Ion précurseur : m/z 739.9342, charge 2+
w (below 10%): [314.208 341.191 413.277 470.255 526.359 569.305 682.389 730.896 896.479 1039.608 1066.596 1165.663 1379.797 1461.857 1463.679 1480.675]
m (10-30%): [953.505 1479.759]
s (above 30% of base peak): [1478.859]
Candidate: VK[hydroxyisobutyryl]VLGDVIEVHGK 90%
Formula: C67H115N17O20
Calculated mass: 1477.8504 Da
Mass error: +2.3 ppm
Share of listed intensity explained: 88%
Backbone bonds with an ion: 9 of 12
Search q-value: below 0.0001
Source protein: Alpha-crystallin B chain (Cryab, P23927)
Location: 91-103
Protein's organism: Mus musculus
Observed mass: 1477.854 Da
Peak identities:
314.208	b2
341.191	y3
413.277	b3
526.359	b4
569.305	y5
682.389	y6
896.479	y8
953.505	y9
1039.608	b9
1066.596	y10
1165.663	y11
1379.797	y12
1478.859	precursor

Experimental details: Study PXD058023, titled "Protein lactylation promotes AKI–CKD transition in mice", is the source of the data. Organism: Mus musculus. Sample details: material: kidney. The digest was prepared with trypsin. The instrument used was timsTOF Pro. Fragment m/z values are singly charged equivalents where a charge could be assigned, and as recorded otherwise.